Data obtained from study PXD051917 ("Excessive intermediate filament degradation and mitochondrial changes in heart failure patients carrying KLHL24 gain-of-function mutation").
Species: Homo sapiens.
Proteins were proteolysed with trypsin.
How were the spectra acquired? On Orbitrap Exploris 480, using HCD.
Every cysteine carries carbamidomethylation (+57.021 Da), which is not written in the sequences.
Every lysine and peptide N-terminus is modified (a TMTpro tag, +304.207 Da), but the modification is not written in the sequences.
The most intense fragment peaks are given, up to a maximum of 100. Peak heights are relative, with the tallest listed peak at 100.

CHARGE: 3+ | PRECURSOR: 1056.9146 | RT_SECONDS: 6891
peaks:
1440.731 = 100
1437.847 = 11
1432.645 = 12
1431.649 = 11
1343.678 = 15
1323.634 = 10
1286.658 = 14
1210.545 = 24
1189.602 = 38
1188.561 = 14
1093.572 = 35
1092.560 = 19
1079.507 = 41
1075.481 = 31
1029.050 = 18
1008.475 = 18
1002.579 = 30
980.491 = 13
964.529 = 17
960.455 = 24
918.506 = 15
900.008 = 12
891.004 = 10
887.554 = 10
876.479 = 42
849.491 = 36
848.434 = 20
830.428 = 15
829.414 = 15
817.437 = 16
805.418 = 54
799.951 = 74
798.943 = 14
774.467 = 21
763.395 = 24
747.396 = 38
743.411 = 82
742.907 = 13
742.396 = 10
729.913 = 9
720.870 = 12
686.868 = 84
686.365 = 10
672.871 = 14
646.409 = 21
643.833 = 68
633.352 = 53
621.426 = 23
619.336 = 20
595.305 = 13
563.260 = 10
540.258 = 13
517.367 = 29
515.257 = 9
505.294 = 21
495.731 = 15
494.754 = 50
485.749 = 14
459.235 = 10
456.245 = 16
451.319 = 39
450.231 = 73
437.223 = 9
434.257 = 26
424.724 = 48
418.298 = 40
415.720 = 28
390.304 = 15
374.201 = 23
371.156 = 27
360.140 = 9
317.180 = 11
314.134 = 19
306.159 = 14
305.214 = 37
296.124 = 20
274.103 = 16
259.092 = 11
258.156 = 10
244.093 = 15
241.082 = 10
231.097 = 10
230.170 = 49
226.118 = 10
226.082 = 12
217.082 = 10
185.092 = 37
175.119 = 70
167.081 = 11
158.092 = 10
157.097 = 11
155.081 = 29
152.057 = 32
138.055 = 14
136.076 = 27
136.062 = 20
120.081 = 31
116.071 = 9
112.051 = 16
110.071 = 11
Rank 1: LVEQLDIEETEQSKLPQYLER
Estimated probability: 99%
Formula: C128[13C]14H232N30[15N]4O46 | Theoretical neutral mass: 3167.7211 Da | Intensity explained: 16% | Bond coverage: 10 of 20 | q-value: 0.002 | Species: Homo sapiens | Measured neutral mass: 3167.722 Da
Peaks accounted for: 175.119 y1 | 805.418 y6 | 918.506 y7 | 1437.847 y9 | 418.298 b1 | 517.367 b2 | 646.409 b3 | 774.467 b4 | 887.554 b5 | 1002.579 b6 | 158.092 y1-NH3 | 390.304 a1 | 136.076 imm. Y | 305.214 tag ion
Apparently also in the isolation window: EAQNTCAMLTTFNEIDM(+15.99)SNIQEMR/3 at m/z 1056.48, with 306.159 y2 | 505.294 b2 | 563.260 y4 | 633.352 b3 | 747.396 b4 | 1008.475 b6 | 1079.507 b7 | 1210.545 b8 | 1323.634 b9